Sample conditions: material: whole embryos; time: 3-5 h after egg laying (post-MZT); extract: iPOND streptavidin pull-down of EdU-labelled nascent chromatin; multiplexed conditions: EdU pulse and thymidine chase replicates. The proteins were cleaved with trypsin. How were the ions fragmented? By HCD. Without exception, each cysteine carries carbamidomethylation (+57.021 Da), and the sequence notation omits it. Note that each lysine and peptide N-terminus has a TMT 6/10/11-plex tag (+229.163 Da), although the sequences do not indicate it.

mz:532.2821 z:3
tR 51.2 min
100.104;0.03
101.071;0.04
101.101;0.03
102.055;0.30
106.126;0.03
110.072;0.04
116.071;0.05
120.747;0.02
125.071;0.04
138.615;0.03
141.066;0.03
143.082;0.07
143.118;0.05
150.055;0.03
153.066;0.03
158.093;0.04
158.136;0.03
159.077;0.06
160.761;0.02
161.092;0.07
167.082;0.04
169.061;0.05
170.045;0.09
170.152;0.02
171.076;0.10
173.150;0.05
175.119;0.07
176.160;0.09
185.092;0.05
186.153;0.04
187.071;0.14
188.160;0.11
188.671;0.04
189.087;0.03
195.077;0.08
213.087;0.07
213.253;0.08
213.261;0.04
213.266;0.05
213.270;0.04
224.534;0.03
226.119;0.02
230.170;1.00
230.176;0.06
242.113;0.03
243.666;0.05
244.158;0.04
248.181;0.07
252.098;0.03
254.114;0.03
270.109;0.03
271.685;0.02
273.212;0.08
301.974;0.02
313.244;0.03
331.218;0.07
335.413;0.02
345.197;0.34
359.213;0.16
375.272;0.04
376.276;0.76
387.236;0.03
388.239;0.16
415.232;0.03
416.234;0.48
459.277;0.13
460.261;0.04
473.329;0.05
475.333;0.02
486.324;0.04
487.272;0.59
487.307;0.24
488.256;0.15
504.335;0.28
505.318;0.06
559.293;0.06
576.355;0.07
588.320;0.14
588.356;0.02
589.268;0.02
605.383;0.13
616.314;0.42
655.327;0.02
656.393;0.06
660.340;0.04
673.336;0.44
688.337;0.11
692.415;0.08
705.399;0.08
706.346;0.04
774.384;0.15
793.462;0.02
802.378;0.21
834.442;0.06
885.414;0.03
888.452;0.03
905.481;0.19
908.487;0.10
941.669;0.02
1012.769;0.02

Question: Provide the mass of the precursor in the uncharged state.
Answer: Neutral mass = 3 × (m/z − 1.00728) = 1593.824 Da.

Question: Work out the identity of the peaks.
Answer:
ion	m/z
immonium Q	101.071
immonium E	102.055
int. AA	143.082
int. EG-CO	159.077
int. TS-CO	161.092
int. EG-H2O	169.061
int. TS-H2O	171.076
int. EG	187.071
int. TS	189.087
intact tag	230.170
y2-NH3++	244.158
b1	345.197
y1	376.276
a2	388.239
b2	416.234
a3	459.277
y2-H2O	486.324
b3	487.272
y2-NH3	487.307
y2	504.335
a4	588.320
y3-NH3	588.356
y3	605.383
b4	616.314
b5-H2O	655.327
b5	673.336
y4	692.415
a6	774.384
y5	793.462
b6	802.378
b7-H2O	885.414
y6-NH3	905.481

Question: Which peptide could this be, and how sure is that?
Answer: DAAEGETSTQK
Confidence in the match: almost certain
Close rivals: n/a

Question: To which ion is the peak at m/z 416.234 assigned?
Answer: m/z 416.234, ion b2, the first 2 residues (DA), charge 1+.

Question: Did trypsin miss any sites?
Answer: Zero.